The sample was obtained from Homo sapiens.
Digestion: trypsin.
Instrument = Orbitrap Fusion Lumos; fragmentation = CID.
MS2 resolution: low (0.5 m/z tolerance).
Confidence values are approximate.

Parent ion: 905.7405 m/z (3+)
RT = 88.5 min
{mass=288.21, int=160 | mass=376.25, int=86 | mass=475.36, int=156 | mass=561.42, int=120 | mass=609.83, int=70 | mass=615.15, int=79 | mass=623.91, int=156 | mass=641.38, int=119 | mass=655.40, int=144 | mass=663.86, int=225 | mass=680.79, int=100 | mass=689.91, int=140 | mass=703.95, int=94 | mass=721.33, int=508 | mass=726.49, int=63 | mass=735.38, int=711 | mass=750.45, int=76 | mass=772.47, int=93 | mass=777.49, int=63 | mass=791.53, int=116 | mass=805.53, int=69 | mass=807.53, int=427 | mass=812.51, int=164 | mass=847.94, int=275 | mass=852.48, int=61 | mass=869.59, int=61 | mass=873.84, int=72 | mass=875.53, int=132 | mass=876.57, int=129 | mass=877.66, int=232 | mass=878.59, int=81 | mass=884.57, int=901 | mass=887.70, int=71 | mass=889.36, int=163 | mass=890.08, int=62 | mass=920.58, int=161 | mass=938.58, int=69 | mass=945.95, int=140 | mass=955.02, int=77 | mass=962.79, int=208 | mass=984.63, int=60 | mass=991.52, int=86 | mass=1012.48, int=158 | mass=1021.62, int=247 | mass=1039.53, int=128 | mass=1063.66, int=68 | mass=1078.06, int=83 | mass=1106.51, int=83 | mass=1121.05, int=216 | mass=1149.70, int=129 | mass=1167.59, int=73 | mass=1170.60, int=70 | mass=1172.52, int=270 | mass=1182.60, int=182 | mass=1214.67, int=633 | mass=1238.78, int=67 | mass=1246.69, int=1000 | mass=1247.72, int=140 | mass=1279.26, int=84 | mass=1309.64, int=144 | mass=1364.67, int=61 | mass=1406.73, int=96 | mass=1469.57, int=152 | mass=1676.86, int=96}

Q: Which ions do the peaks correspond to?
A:
  376.25 y1
  475.36 y2
  750.45 y4
  807.53 y5
  920.58 y6
  1021.62 y7
  1149.70 y9
  1246.69 y10
  623.91 y10++
  1406.73 y11
  703.95 y11++
  772.47 y12++
  852.48 y13++
  1012.48 b6
  1172.52 b7
  1309.64 b8
  655.40 b8++
  1469.57 b9
  735.38 b9++
  847.94 b12++
  955.02 b14++
  1063.66 b16++
  1121.05 b17++
  1170.60 b18++
  889.36 b13-H2O++
  945.95 b14-H2O++
  812.51 b11++ or b4
  1247.72 y10 isotope

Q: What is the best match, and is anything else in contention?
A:
* [+229.1629]-C[+57.0215]MMC[+57.0215]SLC[+57.0215]HC[+57.0215]PGATIGC[+57.0215]DVK[+229.1629] [confident]